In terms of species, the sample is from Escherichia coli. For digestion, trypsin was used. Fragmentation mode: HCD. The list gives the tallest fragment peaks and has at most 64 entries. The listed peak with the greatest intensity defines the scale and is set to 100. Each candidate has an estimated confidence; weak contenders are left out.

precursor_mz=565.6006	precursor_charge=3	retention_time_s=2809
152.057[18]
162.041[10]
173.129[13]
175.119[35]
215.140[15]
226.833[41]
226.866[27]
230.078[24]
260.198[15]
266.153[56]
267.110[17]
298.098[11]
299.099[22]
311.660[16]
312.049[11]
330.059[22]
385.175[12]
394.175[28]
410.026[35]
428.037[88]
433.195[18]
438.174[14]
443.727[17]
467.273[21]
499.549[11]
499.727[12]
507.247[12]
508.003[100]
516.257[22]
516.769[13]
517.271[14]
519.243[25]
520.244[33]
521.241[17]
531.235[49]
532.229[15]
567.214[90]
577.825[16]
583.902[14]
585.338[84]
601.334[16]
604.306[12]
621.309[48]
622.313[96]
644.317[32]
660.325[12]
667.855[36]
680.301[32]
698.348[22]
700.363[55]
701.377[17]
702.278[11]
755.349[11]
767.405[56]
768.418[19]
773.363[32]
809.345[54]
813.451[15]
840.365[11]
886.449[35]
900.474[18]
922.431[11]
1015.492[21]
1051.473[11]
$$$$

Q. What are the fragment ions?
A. 394.175 y3 | 531.235 y4 | 644.317 y5 | 773.363 y6 | 886.449 y7 | 443.727 y7++ | 1015.492 y8 | 267.110 b2 | 438.174 b4 | 567.214 b5 | 680.301 b6 | 809.345 b7 | 922.431 b8 | 1051.473 b9 | 755.349 y6-H2O

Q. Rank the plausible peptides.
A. HEGNELELEIHC(+57.02)SK [0.99]

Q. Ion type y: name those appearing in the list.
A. y3, y4, y5, y6, y7 and y8.

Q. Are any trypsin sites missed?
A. The peptide contains none.

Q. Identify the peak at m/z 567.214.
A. The peak at m/z 567.214 is the ion b5, which here means the first 5 residues (HEGNE), charge 1+.

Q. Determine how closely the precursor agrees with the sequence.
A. m/z calculated: 565.5983. Resulting error: +4.1 ppm.